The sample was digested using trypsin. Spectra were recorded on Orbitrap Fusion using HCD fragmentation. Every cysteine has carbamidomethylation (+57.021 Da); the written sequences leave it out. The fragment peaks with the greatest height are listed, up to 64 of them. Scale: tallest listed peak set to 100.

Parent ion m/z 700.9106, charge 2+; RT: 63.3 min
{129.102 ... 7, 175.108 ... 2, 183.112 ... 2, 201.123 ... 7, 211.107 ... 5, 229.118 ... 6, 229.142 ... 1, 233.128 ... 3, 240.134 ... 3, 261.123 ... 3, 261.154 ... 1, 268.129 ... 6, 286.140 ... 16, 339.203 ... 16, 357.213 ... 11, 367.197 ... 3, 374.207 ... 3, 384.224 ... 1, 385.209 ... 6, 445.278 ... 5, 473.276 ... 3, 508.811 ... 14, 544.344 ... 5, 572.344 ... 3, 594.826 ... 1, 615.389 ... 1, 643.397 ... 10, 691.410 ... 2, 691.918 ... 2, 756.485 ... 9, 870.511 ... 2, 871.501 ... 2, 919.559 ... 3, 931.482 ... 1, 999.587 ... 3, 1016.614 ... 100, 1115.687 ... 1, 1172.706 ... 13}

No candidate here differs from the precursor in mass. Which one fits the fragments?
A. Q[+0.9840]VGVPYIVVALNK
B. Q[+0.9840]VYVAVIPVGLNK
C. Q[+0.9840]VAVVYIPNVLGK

Answer: A
Matched b and y ion counts: 11 for A, 4 for B and 3 for C.

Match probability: 0.99
Peaks accounted for: {"y2 +NK": 261.154, "y4 +AL": 445.278, "y5 +V": 544.344, "y8 +YIV": 919.559, "y9 +P": 1016.614, "y9++": 508.811, "y10 +V": 1115.687, "y11 +G": 1172.706, "b2 +Q[+0.9840]V": 229.118, "b3 +G": 286.140, "b4 +V": 385.209, "y1-H2O": 129.102, "y3-NH3": 357.213, "y9-NH3": 999.587, "b2-H2O": 211.107, "b3-H2O": 268.129, "b4-H2O": 367.197, "a2": 201.123, "int. PY-CO": 233.128, "int. PY": 261.123, "int. PYI": 374.207, "int. VPYI": 473.276, "int. PYIVV": 572.344}